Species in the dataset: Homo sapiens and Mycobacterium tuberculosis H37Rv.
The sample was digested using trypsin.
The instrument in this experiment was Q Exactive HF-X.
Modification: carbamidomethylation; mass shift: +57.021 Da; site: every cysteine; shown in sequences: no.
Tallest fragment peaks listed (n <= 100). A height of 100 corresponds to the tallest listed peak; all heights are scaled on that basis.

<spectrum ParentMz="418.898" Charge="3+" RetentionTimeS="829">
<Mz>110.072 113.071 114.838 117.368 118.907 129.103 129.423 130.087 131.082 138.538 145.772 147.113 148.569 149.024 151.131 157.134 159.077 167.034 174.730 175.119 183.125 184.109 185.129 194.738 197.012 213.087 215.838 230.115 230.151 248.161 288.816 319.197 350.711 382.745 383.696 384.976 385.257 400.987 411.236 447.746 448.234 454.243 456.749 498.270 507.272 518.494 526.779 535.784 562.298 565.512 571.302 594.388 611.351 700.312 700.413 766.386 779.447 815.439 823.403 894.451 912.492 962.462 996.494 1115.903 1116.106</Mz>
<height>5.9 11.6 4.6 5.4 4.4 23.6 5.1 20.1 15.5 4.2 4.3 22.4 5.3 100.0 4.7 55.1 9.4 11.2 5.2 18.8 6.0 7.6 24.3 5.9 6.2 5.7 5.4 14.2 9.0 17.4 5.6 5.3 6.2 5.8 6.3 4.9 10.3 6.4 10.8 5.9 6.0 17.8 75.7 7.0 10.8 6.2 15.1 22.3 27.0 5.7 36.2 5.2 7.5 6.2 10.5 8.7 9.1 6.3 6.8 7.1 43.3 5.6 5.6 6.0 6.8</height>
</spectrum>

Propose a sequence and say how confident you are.
LAGTPDRPQATK
Confidence: 99%

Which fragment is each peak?
129.10 y1-H2O+, 130.09 y1-NH3+, 131.08 internal GT-CO, 147.11 y1+, 157.13 a2+, 159.08 internal GT, 185.13 b2+, 213.09 internal PD, 230.12 internal AGT, 230.15 y2-H2O+, 248.16 y2+, 319.20 y3+, 350.71 y6++, 447.75 y8-H2O++, 448.23 y8-NH3++, 456.75 y8++, 498.27 y9-H2O++, 507.27 y9++, 526.78 y10-H2O++, 535.78 y10++, 562.30 y11-H2O++, 571.30 y11++, 700.41 y6+, 815.44 y7+, 912.49 y8+